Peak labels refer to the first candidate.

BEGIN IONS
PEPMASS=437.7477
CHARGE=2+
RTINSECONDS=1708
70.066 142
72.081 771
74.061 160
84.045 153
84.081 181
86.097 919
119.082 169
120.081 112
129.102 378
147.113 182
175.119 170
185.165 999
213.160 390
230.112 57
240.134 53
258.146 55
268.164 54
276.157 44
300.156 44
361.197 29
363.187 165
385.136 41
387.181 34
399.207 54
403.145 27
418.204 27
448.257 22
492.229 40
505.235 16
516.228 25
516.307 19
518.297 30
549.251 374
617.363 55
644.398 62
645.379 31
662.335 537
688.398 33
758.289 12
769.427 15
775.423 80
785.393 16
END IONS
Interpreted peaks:
a2 185.17
Imm-L/I 86.10
Imm-V 72.08
y6 662.34
b2 213.16
y1-H2O 129.10
y5 549.25
y1 147.11
Imm-K-NH3 84.08
y3 363.19
Imm-E-H2O 84.05
y7 775.42
y2-H2O 258.15
int(IGE) 300.16
y2 276.16
y4 492.23
int(GESE) 403.15
What it could be:
1. VLIGESEK [99%]
Elemental formula: C38H67N9O14
Share of listed intensity explained: 79%
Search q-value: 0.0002
Protein: Double-stranded RNA-specific adenosine deaminase (Adar, Q99MU3)
Protein positions: 740-747
Observed mass: 873.481 Da
Order not fixed by the main ion series: none

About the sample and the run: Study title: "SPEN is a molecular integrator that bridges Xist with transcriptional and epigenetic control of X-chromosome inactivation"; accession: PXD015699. The sample material stems from Mus musculus. The sample: material: nuclear extract; extract: GFP-trap immunoprecipitate. The digestion used trypsin. Tandem mass spectra were obtained on Q Exactive HF-X by means of HCD fragmentation.